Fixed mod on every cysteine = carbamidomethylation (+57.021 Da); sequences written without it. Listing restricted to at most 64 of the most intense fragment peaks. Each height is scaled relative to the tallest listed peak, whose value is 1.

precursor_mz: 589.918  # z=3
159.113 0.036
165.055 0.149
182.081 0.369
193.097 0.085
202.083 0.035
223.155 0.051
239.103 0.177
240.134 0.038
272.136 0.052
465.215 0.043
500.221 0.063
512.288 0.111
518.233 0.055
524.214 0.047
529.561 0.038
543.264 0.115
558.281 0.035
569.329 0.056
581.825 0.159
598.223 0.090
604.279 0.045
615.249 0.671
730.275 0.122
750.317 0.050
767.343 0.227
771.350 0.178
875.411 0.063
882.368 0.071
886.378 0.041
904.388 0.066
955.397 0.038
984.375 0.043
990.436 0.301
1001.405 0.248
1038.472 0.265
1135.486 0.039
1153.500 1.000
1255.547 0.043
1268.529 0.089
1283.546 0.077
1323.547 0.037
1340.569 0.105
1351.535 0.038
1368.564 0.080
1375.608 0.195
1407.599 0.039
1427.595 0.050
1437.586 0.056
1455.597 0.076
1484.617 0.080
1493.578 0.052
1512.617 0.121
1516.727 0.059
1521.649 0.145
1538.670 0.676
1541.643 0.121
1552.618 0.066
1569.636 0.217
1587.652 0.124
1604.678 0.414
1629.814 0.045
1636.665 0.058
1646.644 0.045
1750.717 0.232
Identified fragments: y1 +Y 182.081; y2 +G 239.103; y8 767.343; y9 +D 882.368; y10 +R 1038.472; y11 +D 1153.500; y12 +D 1268.529; y14 +NR 1538.670; b4 500.221; b5 +D 615.249; b6 +D 730.275; b7 +R 886.378; b8 +D 1001.405; y8-NH3 750.317; y11-H2O 1135.486; y13-NH3 1407.599; y14-NH3 1521.649; y15-NH3 1636.665; b5-NH3 598.223; b8-NH3 984.375; b12-NH3 1368.564; b13-NH3 1455.597; b14-NH3 1512.617; b15-NH3 1569.636; a2 202.083; int(RD) 272.136; int(RDDR) 543.264
Sequence: NDNRDDRDNRGGSGGY (prob. 99%)
Calculated monoisotopic mass: 1766.7317 Da; Intensity explained: 60%; Cleavages seen: 8 of 15; Species: Caenorhabditis elegans; Precursor neutral mass: 1766.732 Da; Order not shown by the fragments: N1-D2, N3-R4, N9-G14

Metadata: Species: Caenorhabditis elegans. The sample: strain: syp-4::ha(ie29); gfp::cosa-1(meIs8); genotype: HA-tagged SYP-4, GFP-tagged COSA-1; material: meiotic nuclei from germline; time: young adult (48 hours after L1); medium: peptone-enriched nematode growth medium with E. coli OP50; treatment: bait: anti-HA antibody (SYP-4::HA); extract: anti-HA immunoprecipitation, in-gel digestion. Digestion enzyme: chymotrypsin.